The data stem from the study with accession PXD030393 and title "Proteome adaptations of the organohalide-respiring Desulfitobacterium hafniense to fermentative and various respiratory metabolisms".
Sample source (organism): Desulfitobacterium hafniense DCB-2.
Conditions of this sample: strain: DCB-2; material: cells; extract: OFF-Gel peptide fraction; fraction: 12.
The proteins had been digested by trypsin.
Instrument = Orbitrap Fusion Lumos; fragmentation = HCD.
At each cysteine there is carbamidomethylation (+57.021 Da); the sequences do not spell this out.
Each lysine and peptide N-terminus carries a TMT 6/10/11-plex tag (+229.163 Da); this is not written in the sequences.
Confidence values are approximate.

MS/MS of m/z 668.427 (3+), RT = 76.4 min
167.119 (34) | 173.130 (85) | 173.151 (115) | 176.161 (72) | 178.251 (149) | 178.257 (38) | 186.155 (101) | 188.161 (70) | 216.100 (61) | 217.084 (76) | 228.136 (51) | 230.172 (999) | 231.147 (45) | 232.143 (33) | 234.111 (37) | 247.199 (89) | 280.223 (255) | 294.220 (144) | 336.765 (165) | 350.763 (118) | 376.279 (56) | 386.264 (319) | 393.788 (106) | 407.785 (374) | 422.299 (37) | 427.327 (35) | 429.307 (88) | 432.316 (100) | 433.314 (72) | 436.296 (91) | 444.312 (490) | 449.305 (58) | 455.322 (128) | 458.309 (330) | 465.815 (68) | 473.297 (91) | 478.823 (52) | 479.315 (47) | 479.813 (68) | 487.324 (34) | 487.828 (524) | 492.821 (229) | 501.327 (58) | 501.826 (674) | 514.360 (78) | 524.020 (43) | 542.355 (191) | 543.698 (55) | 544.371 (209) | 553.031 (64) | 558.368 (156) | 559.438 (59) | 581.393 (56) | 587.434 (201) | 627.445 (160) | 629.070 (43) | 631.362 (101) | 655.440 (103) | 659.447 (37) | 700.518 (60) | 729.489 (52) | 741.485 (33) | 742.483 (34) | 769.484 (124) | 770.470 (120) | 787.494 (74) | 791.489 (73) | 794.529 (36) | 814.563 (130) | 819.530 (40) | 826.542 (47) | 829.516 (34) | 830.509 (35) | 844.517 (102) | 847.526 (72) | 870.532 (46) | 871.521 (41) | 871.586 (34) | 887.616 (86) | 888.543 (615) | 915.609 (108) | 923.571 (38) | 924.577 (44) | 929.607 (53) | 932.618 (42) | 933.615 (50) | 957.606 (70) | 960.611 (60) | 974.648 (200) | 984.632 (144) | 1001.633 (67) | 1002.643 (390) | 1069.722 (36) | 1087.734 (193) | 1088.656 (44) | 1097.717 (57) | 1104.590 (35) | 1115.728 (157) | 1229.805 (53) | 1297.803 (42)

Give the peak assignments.
* 230.172 = tag ion
* 501.826 = b5++
* 888.543 = y6
* 1002.643 = b5
* 407.785 = b3++
* 458.309 = b4++
* 492.821 = b5-H2O++
* 587.434 = b1
* 974.648 = a5
* 1087.734 = a6
* 542.355 = PKS internal
* 1115.728 = b6
* 558.368 = b6++
* 294.220 = b1++
* 984.632 = b5-H2O
* 814.563 = b3
* 769.484 = PKSIN internal
* 350.763 = b2++
* 915.609 = b4
* 655.440 = SIPK internal
* 887.616 = a4
* 217.084 = y2-NH3
* 791.489 = y5
* 1001.633 = y7
* 216.100 = y2-H2O
* 700.518 = b2
* 559.438 = a1
* 449.305 = b4-H2O++
* 1097.717 = b6-H2O
* 870.532 = y6-H2O
* 1088.656 = y8
* 871.521 = y6-NH3
* 234.111 = y2

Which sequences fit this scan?
KLNTSIPKSINT
Est. probability: 0.99

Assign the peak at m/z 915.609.
For m/z 915.609, the assignment is b4: the first 4 residues (KLNT), charge 1+.

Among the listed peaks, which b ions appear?
b1, b2, b3, b4, b5 and b6.